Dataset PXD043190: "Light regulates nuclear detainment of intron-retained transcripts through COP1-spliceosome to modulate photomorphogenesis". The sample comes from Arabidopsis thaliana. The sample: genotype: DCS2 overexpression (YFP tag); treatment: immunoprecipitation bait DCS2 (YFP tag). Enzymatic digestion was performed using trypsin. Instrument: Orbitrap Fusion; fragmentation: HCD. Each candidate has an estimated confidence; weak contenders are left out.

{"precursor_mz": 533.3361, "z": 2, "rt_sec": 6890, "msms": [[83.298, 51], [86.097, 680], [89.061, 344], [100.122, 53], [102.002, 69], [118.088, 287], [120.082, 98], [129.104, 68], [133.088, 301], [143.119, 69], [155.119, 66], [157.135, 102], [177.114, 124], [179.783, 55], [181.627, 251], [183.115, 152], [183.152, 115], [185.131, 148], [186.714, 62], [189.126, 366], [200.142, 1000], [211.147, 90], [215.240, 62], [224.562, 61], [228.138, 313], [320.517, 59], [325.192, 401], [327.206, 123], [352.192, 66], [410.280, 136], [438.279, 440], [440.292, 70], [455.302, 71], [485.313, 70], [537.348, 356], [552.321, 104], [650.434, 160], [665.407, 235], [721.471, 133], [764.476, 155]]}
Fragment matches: 86.097 [imm L/I] | 118.088 [y1] | 157.135 [int LA-CO] | 183.152 [int IP-CO] | 185.131 [int LA] | 189.126 [y2] | 200.142 [a2] | 211.147 [int IP] | 228.138 [b2] | 325.192 [b3] | 327.206 [int NLV] | 410.280 [a4] | 438.279 [b4] | 440.292 [int INLV] | 537.348 [int PINLV] | 552.321 [b5] | 650.434 [int PINLVL] | 665.407 [b6] | 764.476 [b7]
Peptide: NIPINLVLAV, 99%
Elemental formula: C50H88N12O13 | Calculated monoisotopic mass: 1064.6594 Da | Mass error: -1.6 ppm | Bonds covered: 8 of 9 | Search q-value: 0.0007 | Precursor neutral mass: 1064.658 Da | Residues whose order the peaks leave open: N1-I2